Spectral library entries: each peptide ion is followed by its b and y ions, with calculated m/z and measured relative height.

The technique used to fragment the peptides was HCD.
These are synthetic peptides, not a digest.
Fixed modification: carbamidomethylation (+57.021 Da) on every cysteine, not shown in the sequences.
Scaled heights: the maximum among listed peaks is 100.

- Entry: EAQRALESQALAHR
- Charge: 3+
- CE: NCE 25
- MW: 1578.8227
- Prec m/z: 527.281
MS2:
- 175.119 / 10.0 [y1]
- 248.653 / 20.0 [y4^2]
- 284.172 / 20.0 [y5^2]
- 312.178 / 20.0 [y2]
- 383.215 / 70.0 [y3]
- 391.717 / 30.0 [y7^2]
- 399.709 / 20.0 [b7^2]
- 496.299 / 80.0 [y4]
- 507.254 / 20.0 [b9^2]
- 542.773 / 40.0 [b10^2]
- 567.336 / 100.0 [y5]
- 669.368 / 20.0 [b6]
- 690.379 / 20.0 [y12^2]
- 695.395 / 20.0 [y6]
- 782.427 / 20.0 [y7]
- 798.410 / 40.0 [b7]
- 885.442 / 20.0 [b8]
- 1013.501 / 10.0 [b9]
- 1084.538 / 20.0 [b10]

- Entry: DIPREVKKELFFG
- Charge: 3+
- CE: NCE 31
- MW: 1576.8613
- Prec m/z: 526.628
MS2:
- 223.108 / 57.0 [y2]
- 229.118 / 17.0 [b2]
- 370.176 / 3.0 [y3]
- 434.750 / 2.0 [y7^2]
- 482.272 / 6.0 [b4]
- 483.790 / 2.0 [b8^2]
- 484.284 / 7.0 [y8^2]
- 548.311 / 7.0 [b9^2]
- 604.854 / 15.0 [b10^2]
- 611.315 / 11.0 [b5]
- 626.856 / 2.0 [y10^2]
- 675.382 / 100.0 [y11^2]
- 678.388 / 77.0 [b11^2]
- 710.383 / 5.0 [b6]
- 740.398 / 3.0 [y6]
- 751.922 / 6.0 [b12^2]
- 838.478 / 5.0 [b7]
- 868.493 / 3.0 [y7]

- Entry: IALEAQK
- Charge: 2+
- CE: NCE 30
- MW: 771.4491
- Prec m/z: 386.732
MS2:
- 147.113 / 15.0 [y1]
- 185.128 / 56.0 [b2]
- 275.171 / 18.0 [y2]
- 294.671 / 2.0 [y5^2]
- 298.213 / 2.0 [b3]
- 346.208 / 47.0 [y3]
- 475.251 / 32.0 [y4]
- 588.335 / 83.0 [y5]
- 659.372 / 100.0 [y6]

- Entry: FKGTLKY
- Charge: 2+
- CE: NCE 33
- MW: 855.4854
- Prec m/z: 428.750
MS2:
- 182.081 / 100.0 [y1]
- 276.171 / 25.0 [b2]
- 310.176 / 90.0 [y2]
- 333.192 / 5.0 [b3]
- 355.216 / 26.0 [y6^2]
- 423.260 / 15.0 [y3]
- 434.240 / 9.0 [b4]
- 524.308 / 6.0 [y4]
- 547.324 / 20.0 [b5]
- 581.329 / 99.0 [y5]
- 675.419 / 9.0 [b6]
- 709.424 / 41.0 [y6]

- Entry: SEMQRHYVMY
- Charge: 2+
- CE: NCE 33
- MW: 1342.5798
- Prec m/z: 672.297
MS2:
- 182.081 / 10.0 [y1]
- 217.082 / 11.0 [b2]
- 313.122 / 21.0 [y2]
- 385.174 / 39.0 [b6^2]
- 412.190 / 1.0 [y3]
- 466.706 / 100.0 [b7^2]
- 516.240 / 67.0 [b8^2]
- 564.260 / 3.0 [y8^2]
- 581.760 / 13.0 [b9^2]
- 632.282 / 11.0 [b5]
- 712.312 / 1.0 [y5]
- 769.341 / 57.0 [b6]
- 868.413 / 5.0 [y6]
- 932.404 / 22.0 [b7]
- 996.472 / 6.0 [y7]
- 1031.473 / 20.0 [b8]
- 1127.512 / 8.0 [y8]
- 1162.513 / 3.0 [b9]

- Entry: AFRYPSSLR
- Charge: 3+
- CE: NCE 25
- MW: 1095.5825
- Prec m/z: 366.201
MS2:
- 175.119 / 10.0 [y1]
- 188.111 / 2.0 [b3^2]
- 188.121 / 1.0 [y3^2]
- 219.113 / 3.0 [b2]
- 269.642 / 4.0 [b4^2]
- 280.164 / 7.0 [y5^2]
- 288.203 / 7.0 [y2]
- 318.169 / 8.0 [b5^2]
- 361.685 / 3.0 [b6^2]
- 375.214 / 14.0 [b3]
- 375.235 / 30.0 [y3]
- 439.746 / 59.0 [y7^2]
- 462.267 / 39.0 [y4]
- 513.280 / 100.0 [y8^2]
- 538.277 / 26.0 [b4]
- 559.320 / 13.0 [y5]
- 722.383 / 3.0 [y6]